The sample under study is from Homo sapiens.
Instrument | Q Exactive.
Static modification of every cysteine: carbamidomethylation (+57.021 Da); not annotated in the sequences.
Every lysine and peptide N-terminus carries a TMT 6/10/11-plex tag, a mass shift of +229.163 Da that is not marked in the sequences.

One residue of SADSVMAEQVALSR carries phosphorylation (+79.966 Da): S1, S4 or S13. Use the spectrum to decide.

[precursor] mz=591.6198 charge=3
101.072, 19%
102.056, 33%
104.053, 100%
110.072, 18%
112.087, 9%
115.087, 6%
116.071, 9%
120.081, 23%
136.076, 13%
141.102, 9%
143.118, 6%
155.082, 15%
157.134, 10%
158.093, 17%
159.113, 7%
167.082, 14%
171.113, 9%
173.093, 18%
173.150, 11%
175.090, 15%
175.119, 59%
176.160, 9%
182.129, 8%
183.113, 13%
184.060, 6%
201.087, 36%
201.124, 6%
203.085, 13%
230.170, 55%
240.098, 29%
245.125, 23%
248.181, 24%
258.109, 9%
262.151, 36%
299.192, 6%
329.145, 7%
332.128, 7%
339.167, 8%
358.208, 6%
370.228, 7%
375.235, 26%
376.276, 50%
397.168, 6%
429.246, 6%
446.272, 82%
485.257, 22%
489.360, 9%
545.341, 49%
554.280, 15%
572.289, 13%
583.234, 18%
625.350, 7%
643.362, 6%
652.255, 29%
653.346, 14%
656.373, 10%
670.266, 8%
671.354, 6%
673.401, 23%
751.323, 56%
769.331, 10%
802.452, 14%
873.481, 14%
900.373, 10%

The modified residue is S1: S(ph)ADSVMAEQVALSR. The ions b1 at 397.168 and b3 at 583.234 fit S1 and not S4. For y2 at 262.151, y4 at 446.272 and y5 at 545.341, S1 gives a match and placement on S13 gives none.

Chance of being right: 0.99
Marked peaks: {"immonium Q": 101.07, "immonium E": 102.06, "immonium M": 104.05, "immonium R-NH3": 112.09, "int. VA-CO": 143.12, "y1-NH3": 158.09, "int. VA": 171.11, "int. AE-CO": 173.09, "int. MA-CO": 175.09, "y1": 175.12, "int. LS-H2O": 183.11, "int. AE": 201.09, "int. LS": 201.12, "int. MA": 203.09, "cleaved tag": 230.17, "int. EQ-H2O": 240.10, "y2-NH3": 245.13, "int. EQ": 258.11, "y2": 262.15, "int. AEQ": 329.15, "int. MAE": 332.13, "y3-NH3": 358.21, "b2-H3PO4": 370.23, "y3": 375.24, "b1": 397.17, "y4-NH3": 429.25, "y4": 446.27, "b3-H3PO4": 485.26, "y5": 545.34, "b4-H3PO4": 572.29, "b3": 583.23, "b4-H2O": 652.26, "y6-NH3": 656.37, "b4": 670.27, "b5-H3PO4": 671.35, "y6": 673.40, "b5-H2O": 751.32, "b5": 769.33, "y8": 873.48, "b6": 900.37}